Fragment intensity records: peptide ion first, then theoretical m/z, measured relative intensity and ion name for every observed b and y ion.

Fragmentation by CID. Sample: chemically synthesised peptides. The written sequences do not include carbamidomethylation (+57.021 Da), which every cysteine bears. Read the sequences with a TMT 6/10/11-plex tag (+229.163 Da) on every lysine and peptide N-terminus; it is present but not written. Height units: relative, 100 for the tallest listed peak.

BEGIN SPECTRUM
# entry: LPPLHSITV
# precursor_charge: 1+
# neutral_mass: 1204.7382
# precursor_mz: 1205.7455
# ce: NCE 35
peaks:
556.31: 2 <y(5)>
650.44: 6 <b(4)>
766.45: 2 <y(7)>
787.50: 11 <b(5)>
863.50: 100 <y(8)>
874.53: 11 <b(6)>
987.62: 17 <b(7)>
1088.67: 10 <b(8)>
END SPECTRUM

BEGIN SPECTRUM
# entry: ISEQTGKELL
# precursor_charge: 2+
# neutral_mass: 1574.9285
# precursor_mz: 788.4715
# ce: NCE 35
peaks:
343.25: 14 <b(1)>
430.29: 8 <b(2)>
445.28: 3 <y(6)²⁺>
559.33: 20 <b(3)>
573.83: 2 <y(8)²⁺>
601.86: 23 <b(7)²⁺>
617.35: 2 <y(9)²⁺>
666.38: 100 <b(8)²⁺>
687.39: 21 <b(4)>
722.92: 93 <b(9)²⁺>
731.49: 40 <y(4)>
845.46: 3 <b(6)>
889.56: 15 <y(6)>
1017.61: 16 <y(7)>
1146.66: 8 <y(8)>
1233.69: 36 <y(9)>
END SPECTRUM

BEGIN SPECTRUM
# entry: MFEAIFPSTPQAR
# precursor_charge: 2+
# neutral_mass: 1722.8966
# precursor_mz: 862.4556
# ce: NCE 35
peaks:
361.21: 19 <b(1)>
471.27: 12 <y(4)>
508.28: 16 <b(2)>
572.32: 4 <y(5)>
608.82: 1 <y(11)²⁺>
637.32: 56 <b(3)>
659.35: 6 <y(6)>
708.36: 70 <b(4)>
756.40: 100 <y(7)>
821.44: 86 <b(5)>
903.47: 72 <y(8)>
968.51: 80 <b(6)>
1016.55: 33 <y(9)>
1065.56: 1 <b(7)>
1087.59: 47 <y(10)>
1152.60: 4 <b(8)>
1216.63: 22 <y(11)>
1253.64: 7 <b(9)>
1363.70: 29 <y(12)>
1478.76: 1 <b(11)>
1549.79: 4 <b(12)>
END SPECTRUM

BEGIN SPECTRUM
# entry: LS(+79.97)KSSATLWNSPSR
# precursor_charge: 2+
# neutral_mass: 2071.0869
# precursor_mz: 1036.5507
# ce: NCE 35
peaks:
343.25: 23 <b(1)>
359.20: 23 <y(3)>
430.22: 9 <y(7)²⁺>
446.24: 32 <y(4)>
510.25: 8 <b(2)>
516.27: 1 <y(9)²⁺>
559.78: 15 <y(10)²⁺>
560.28: 27 <y(5)>
603.30: 54 <y(11)²⁺>
607.33: 10 <b(7)²⁺>
746.36: 72 <y(6)>
756.92: 22 <b(9)²⁺>
781.93: 92 <y(12)²⁺>
813.94: 5 <b(10)²⁺>
857.45: 7 <b(11)²⁺>
859.44: 70 <y(7)>
865.43: 68 <y(13)²⁺>
867.51: 3 <b(3)>
905.98: 16 <b(12)²⁺>
949.49: 100 <b(13)²⁺>
954.54: 26 <b(4)>
960.49: 93 <y(8)>
1041.57: 2 <b(5)>
1112.61: 9 <b(6)>
1118.56: 57 <y(10)>
1205.59: 45 <y(11)>
1213.66: 37 <b(7)>
1326.74: 13 <b(8)>
1512.82: 13 <b(9)>
1562.85: 75 <y(12)>
1626.87: 30 <b(10)>
1713.90: 8 <b(11)>
1729.85: 9 <y(13)>
1897.98: 28 <b(13)>
END SPECTRUM

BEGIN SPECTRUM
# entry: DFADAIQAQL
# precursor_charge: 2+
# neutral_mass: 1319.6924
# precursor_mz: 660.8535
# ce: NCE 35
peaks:
260.16: 9 <y(2)>
331.20: 9 <y(3)>
459.26: 25 <y(4)>
492.27: 2 <b(2)>
563.30: 6 <b(3)>
572.34: 8 <y(5)>
643.38: 6 <y(6)>
678.33: 8 <b(4)>
749.37: 49 <b(5)>
758.40: 3 <y(7)>
862.45: 100 <b(6)>
990.51: 46 <b(7)>
1061.55: 34 <b(8)>
END SPECTRUM

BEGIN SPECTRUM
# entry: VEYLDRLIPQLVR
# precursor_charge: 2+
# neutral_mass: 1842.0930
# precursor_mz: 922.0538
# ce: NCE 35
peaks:
329.24: 7 <b(1)>
387.27: 1 <y(3)>
458.28: 13 <b(2)>
497.83: 11 <y(8)²⁺>
503.28: 2 <b(6)²⁺>
555.34: 2 <y(9)²⁺>
559.82: 3 <b(7)²⁺>
611.89: 1 <y(10)²⁺>
612.38: 23 <y(5)>
616.37: 4 <b(8)²⁺>
621.34: 8 <b(3)>
664.89: 2 <b(9)²⁺>
693.42: 33 <y(11)²⁺>
725.47: 7 <y(6)>
728.92: 16 <b(10)²⁺>
734.43: 8 <b(4)>
757.94: 5 <y(12)²⁺>
785.46: 22 <b(11)²⁺>
835.00: 21 <b(12)²⁺>
838.55: 29 <y(7)>
849.46: 100 <b(5)>
994.65: 60 <y(8)>
1005.56: 6 <b(6)>
1109.68: 1 <y(9)>
1118.64: 5 <b(7)>
1222.76: 1 <y(10)>
1231.72: 21 <b(8)>
1385.83: 3 <y(11)>
1456.84: 2 <b(10)>
1514.87: 2 <y(12)>
1569.92: 3 <b(11)>
1668.99: 14 <b(12)>
END SPECTRUM

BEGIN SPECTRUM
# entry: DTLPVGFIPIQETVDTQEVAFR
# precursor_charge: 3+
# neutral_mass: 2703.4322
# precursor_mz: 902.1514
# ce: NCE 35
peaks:
322.19: 9 <y(2)>
345.20: 2 <b(1)>
393.22: 27 <y(3)>
492.29: 9 <y(4)>
559.33: 27 <b(3)>
621.34: 9 <y(5)>
749.39: 7 <y(6)>
755.45: 11 <b(5)>
768.39: 14 <y(13)²⁺>
812.47: 18 <b(6)>
816.92: 59 <y(14)²⁺>
850.44: 11 <y(7)>
873.46: 7 <y(15)²⁺>
959.54: 16 <b(7)>
965.47: 30 <y(8)>
1064.54: 9 <y(9)>
1072.62: 100 <b(8)>
1073.56: 55 <y(19)²⁺>
1165.58: 11 <y(10)>
1282.76: 5 <b(10)>
1294.63: 7 <y(11)>
1410.82: 5 <b(11)>
1632.82: 7 <y(14)>
END SPECTRUM